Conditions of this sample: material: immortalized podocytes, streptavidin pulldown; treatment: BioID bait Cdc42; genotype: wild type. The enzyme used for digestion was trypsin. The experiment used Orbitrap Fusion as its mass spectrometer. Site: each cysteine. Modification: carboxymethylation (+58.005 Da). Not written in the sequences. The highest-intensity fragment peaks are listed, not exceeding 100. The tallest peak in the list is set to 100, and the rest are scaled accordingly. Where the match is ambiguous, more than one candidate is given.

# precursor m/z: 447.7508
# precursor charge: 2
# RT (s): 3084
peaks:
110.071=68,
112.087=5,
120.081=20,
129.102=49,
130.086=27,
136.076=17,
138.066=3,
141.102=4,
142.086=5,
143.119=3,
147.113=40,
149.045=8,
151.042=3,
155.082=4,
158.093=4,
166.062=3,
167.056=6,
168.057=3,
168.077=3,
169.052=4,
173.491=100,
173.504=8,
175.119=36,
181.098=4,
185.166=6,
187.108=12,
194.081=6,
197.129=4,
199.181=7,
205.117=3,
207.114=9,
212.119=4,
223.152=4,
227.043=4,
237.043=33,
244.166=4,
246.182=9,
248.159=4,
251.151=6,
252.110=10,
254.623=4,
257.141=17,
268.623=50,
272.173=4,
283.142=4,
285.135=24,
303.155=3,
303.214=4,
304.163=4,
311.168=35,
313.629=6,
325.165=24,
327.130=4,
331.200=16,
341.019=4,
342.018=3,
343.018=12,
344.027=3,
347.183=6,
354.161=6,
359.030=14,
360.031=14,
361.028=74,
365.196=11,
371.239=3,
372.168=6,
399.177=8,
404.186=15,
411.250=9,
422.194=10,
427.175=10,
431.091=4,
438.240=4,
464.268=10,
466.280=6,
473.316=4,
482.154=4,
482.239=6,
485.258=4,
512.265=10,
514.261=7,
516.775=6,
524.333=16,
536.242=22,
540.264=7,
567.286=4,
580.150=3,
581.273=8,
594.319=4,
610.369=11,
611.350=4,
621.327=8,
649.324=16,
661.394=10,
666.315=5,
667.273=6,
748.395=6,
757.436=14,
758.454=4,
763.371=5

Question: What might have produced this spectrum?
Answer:
- HFHNLVK (0.98)

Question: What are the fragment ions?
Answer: immonium H = 110.07, b4 2+ = 268.62, y1-H2O = 129.10, y1 = 147.11, y1-NH3 = 130.09, b2 = 285.14, b5 2+ = 325.17, b4 = 536.24, immonium F = 120.08, a2 = 257.14, b5 = 649.32, b3-H2O = 404.19, y6 = 757.44, internal HNL = 365.20, y5 = 610.37, internal FHNL = 512.27, b3 = 422.19, y2 = 246.18, a5 = 621.33, internal FHN = 399.18, b6 = 748.40, y4 = 473.32